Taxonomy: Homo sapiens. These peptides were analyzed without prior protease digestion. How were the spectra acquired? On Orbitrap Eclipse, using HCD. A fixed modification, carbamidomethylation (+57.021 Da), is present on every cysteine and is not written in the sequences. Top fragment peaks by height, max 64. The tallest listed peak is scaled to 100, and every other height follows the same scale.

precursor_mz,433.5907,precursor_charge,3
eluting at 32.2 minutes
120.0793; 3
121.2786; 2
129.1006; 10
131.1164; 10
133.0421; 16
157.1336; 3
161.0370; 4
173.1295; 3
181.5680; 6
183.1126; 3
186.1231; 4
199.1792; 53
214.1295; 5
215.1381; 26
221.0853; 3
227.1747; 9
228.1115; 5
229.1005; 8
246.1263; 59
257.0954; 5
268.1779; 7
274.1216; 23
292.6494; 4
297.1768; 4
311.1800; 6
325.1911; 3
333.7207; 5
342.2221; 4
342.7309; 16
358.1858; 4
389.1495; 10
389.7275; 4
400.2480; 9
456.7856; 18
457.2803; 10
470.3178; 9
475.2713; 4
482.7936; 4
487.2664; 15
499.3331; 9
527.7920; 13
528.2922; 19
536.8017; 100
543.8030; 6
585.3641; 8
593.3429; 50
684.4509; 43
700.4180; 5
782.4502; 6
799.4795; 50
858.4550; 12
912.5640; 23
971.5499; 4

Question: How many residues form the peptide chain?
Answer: Its length is 11 residues.

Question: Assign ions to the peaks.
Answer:
215.1381: y2+
499.3331: y4+
684.4509: y6+
342.7309: y6++
799.4795: y7+
400.2480: y7++
912.5640: y8+
456.7856: y8++
536.8017: y9++
593.3429: y10++
227.1747: b2+
782.4502: y7-NH3+
527.7920: y9-H2O++
528.2922: y9-NH3++
199.1792: a2+
186.1231: int. GK
246.1263: int. LC-CO
274.1216: int. LC
389.1495: int. CLD
470.3178: int. GKRK
133.0421: imm(C(cam))

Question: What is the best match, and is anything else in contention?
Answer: LLCLDGKRKPV [99%]

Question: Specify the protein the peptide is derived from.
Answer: Lactotransferrin (LTF, P02788), residues 592 to 602.

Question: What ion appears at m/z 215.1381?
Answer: m/z 215.1381 represents y2+, namely the last 2 residues (PV), charge 1+.